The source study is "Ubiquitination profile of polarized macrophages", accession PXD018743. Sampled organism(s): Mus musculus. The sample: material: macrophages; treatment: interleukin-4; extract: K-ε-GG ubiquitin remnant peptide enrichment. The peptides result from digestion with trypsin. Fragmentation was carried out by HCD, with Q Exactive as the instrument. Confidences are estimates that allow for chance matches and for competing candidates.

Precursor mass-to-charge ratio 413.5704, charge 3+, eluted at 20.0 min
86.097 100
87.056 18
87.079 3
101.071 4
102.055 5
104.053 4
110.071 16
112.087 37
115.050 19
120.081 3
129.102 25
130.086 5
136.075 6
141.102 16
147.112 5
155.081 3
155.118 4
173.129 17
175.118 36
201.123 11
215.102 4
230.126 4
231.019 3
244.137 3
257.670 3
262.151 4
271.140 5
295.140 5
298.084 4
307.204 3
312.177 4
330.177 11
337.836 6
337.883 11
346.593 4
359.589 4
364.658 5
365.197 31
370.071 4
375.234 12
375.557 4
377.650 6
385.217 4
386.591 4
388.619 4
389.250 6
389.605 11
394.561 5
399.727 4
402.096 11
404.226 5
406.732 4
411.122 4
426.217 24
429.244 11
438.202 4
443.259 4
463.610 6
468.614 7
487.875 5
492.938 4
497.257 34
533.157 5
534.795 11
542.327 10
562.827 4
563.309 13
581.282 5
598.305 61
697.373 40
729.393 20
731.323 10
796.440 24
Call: LSK(gg)VVTANHR (confidence 99%)
PTMs: a diglycine remnant of ubiquitin on K3
Formula: C52H91N19O16
Error: +0.2 ppm
Explained intensity: 57%
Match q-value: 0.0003
Source protein: GTPase-activating protein and VPS9 domain-containing protein 1 (Gapvd1, Q6PAR5)
Position in protein: 1331-1340
Species: Mus musculus
Stretches of unproven order: none
Ion assignments:
m/z 175.118: y1
m/z 312.177: y2
m/z 426.217: y3
m/z 497.257: y4
m/z 598.305: y5
m/z 697.373: y6
m/z 796.440: y7
m/z 563.309: y9++
m/z 201.123: b2
m/z 443.259: b3
m/z 542.327: b4
m/z 581.282: y5-NH3
m/z 173.129: a2
m/z 330.177: int(SK(gg))
m/z 429.244: int(SK(gg)V)
m/z 86.097: imm(L/I)
m/z 87.056: imm(N)
m/z 110.071: imm(H)
m/z 112.087: imm(R-NH3)